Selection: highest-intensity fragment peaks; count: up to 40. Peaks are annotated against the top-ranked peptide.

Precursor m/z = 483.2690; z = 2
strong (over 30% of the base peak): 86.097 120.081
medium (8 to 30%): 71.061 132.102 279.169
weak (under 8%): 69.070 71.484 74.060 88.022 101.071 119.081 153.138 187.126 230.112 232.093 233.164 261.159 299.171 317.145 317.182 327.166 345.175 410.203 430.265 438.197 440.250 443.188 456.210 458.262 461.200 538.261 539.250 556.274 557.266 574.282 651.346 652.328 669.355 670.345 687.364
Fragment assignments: 132.102 (y1 +I), 279.169 (y2 +F), 230.112 (b2 +TQ), 317.145 (b3 +S), 461.200 (b5 +GS), 574.282 (b6 +L), 687.364 (b7 +L), 261.159 (y2-H2O), 443.188 (b5-H2O), 556.274 (b6-H2O), 669.355 (b7-H2O), 670.345 (b7-NH3), 74.060 (a1), 232.093 (internal SGS), 345.175 (internal SGSL), 86.097 (imm(L/I)), 101.071 (imm(Q)), 120.081 (imm(F))
First choice: TQSGSLLFI (99%)
Mods: none
Molecular formula: C44H72N10O14
Precursor mass error: +0.5 ppm
Backbone bonds with an ion: 6 of 8
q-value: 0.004
Protein's organism: Homo sapiens
Precursor neutral mass: 964.523 Da

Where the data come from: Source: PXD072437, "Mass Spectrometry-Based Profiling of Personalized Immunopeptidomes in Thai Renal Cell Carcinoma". The sample analysed here came from Homo sapiens. Immunopeptidomes of renal cell carcinoma tumours from 13 patients were profiled to find tumour-specific HLA class I ligands and neoantigens. Patient exome sequencing gave personalised protein databases. Peptides were identified by database search and de novo sequencing, and each tumour's peptides were fractionated and run as a fraction series. Conditions of this sample: material: kidney tumour tissue; clinical group: renal cell carcinoma; extract: HLA class I immunopeptides (W6/32 immunoprecipitation); fraction: 8. Digestion: none; peptides measured without protease treatment. Instrument used: Q Exactive HF.